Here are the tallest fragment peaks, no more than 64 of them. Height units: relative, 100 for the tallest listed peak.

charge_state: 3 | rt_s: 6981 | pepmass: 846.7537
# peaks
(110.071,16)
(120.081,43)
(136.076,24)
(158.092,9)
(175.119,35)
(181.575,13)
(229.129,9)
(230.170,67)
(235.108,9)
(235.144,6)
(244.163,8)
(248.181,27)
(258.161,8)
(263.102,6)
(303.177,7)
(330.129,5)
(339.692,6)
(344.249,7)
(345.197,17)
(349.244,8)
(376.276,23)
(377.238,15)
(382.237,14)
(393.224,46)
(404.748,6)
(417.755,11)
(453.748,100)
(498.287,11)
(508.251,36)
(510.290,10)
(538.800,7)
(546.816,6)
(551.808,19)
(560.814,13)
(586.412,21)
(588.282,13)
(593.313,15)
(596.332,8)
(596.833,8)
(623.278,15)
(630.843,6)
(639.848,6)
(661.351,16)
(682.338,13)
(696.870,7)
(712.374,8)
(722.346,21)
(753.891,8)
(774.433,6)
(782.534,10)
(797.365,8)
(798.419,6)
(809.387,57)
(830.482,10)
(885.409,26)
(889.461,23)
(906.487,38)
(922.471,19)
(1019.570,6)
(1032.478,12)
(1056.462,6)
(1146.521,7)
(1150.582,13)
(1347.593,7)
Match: (+229.16)-REYLDLTASNNFYVDDFAR (99%)
Mods: a TMT 6/10/11-plex tag on the N-terminus | Molecular formula: C111[13C]4H169N28[15N]O36 | Calculated mass: 2537.2390 Da | Error: +0.1 ppm | Intensity explained: 63% | Cleavages seen: 15 of 18
Assigned peaks: 120.081 [imm F], 136.076 [imm Y], 158.092 [y1-NH3], 175.119 [y1], 229.129 [y2-NH3], 230.170 [tag ion], 235.108 [internal DF-CO], 258.161 [b2²⁺], 263.102 [internal DF], 330.129 [internal VDD], 339.692 [b3²⁺], 393.224 [y3], 453.748 [b5²⁺], 498.287 [b2-NH3], 508.251 [y4], 510.290 [b6²⁺], 551.808 [b7-H2O²⁺], 560.814 [b7²⁺], 596.332 [b8²⁺], 596.833 [b8²⁺ M+1], 623.278 [y5], 630.843 [b9-H2O²⁺], 639.848 [b9²⁺], 661.351 [b3-NH3], 696.870 [b10²⁺], 722.346 [y6], 753.891 [b11²⁺], 774.433 [b4-NH3], 885.409 [y7], 889.461 [b5-NH3], 906.487 [b5], 1019.570 [b6], 1032.478 [y8], 1146.521 [y9], 1347.593 [y11]
Probably co-isolated: (+229.16)-FTDTDLLDFGQC(+57.02)VDQNHQR/3 at m/z 846.73, with 303.177 [y2], 593.313 [b3], 682.338 [y5], 797.365 [y6], 809.387 [b5], 922.471 [b6], 1056.462 [y8], 1150.582 [b8]

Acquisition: Sample organism: Mus musculus. The sample: strain: C57BL/6J background; material: hippocampus; time: postnatal day 20; extract: total proteome (phospho-enrichment flow-through), high-pH reversed-phase fraction; tmt mix: 5 control and 5 Ndr1/2 double knockout hippocampi; fraction: high-pH fraction 4. The protein sample was treated with trypsin for digestion. Precursors were fragmented using HCD; instrument: Orbitrap Eclipse.